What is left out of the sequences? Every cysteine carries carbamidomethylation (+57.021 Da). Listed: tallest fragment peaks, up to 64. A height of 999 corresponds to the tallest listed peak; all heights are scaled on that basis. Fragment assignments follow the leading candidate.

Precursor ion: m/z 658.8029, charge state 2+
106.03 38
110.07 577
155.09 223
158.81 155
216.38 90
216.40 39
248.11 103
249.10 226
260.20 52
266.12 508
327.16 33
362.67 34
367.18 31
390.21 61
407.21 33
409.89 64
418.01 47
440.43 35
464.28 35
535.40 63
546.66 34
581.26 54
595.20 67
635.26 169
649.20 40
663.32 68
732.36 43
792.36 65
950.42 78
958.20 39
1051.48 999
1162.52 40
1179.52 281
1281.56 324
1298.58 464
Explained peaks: imm(H) at 110.07, b2-H2O at 248.11, b2-NH3 at 249.10, b2 at 266.12, b3 at 367.18, y4 at 390.21, y11-H2O(2+) at 581.26, y6 at 663.32, y7 at 792.36, y9 at 950.42, y10 at 1051.48, y11-NH3 at 1162.52, y11 at 1179.52
Match: HQTSAESWGTGR - high, 99%
PTMs: none
Chemical formula: C54H81N19O20
Calculated monoisotopic mass: 1315.5905 Da
Bond coverage: 6 of 11
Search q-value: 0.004
Taxon: Homo sapiens
Precursor neutral mass: 1315.591 Da

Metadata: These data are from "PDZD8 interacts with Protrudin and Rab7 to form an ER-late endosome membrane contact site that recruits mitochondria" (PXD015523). This sample is of Homo sapiens origin. Conditions of this sample: strain: HCT116; material: cells; treatment: DSP crosslinking; extract: immunoprecipitation, on-bead tryptic digest. Enzyme: trypsin. Tandem mass spectra were obtained on Q Exactive Plus. Fragment peaks have been charge-reduced to 1+ wherever their charge could be determined.